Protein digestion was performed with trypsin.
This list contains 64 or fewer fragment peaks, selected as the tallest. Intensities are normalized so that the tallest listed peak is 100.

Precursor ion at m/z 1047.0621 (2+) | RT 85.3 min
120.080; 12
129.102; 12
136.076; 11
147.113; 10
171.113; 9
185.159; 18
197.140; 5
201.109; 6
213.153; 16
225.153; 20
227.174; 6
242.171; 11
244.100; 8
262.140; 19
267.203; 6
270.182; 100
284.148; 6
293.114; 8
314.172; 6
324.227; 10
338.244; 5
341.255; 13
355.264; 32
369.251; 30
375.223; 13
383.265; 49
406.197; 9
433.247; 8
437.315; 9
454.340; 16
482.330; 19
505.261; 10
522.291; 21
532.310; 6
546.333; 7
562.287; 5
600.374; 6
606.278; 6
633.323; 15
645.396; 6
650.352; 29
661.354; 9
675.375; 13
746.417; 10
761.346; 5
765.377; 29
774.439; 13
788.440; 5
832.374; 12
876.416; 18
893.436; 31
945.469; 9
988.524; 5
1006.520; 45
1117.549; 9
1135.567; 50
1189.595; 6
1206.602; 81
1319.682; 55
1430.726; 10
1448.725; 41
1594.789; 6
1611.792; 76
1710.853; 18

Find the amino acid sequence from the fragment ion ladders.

The precursor's neutral mass is 2092.110 Da, given m/z 1047.0621 and charge 2+.

y series from the C-terminal end, starting value H2O + H+ (19.018):
y1 147.113: +128.095 = K
y2 262.140: +115.027 = D
y3 375.223: +113.083 = L/I
y4 522.291: +147.068 = F
y5 650.352: +128.061 = Q
y6 765.377: +115.025 = D
y7 893.436: +128.059 = Q
y8 1006.520: +113.084 = L/I
y9 1135.567: +129.047 = E
y10 1206.602: +71.035 = A
y11 1319.682: +113.080 = L/I
y12 1448.725: +129.043 = E
y13 1611.792: +163.067 = Y
y14 1710.853: +99.061 = V
Between the last y ion and the whole peptide (MH+): 382.26 = an open gap

Take a proton (1.007) as the start and read the b series from the N-terminus:
b2 171.113: +170.106 = a gap that could be A + V, or G + L/I
b3 270.182: +99.069 = V
b4 383.265: +113.083 = L/I
b5 482.330: +99.065 = V
b6 645.396: +163.066 = Y
b7 774.439: +129.043 = E

Together the steps give [170.106 Da]VLVYELAELQDQFLDK, with each open stretch written as its mass. Any L could be I.

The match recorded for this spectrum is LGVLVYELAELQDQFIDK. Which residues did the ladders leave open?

170.106 = LG (calculated 170.106)
The peptide's calculated mass is 2092.109 Da.

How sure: 99%
Fragment matches: 120.080: immonium F; 129.102: y1-H2O; 136.076: immonium Y; 147.113: y1; 171.113: b2; 262.140: y2; 270.182: b3; 293.114: int. YE; 314.172: int. ELA; 369.251: int. GVLV; 375.223: y3; 383.265: b4; 406.197: int. YEL; 454.340: a5; 482.330: b5; 505.261: y4-NH3; 522.291: y4; 633.323: y5-NH3; 645.396: b6; 650.352: y5; 765.377: y6; 774.439: b7; 876.416: y7-NH3; 893.436: y7; 1006.520: y8; 1117.549: y9-H2O; 1135.567: y9; 1206.602: y10; 1319.682: y11; 1430.726: y12-H2O; 1448.725: y12; 1611.792: y13; 1710.853: y14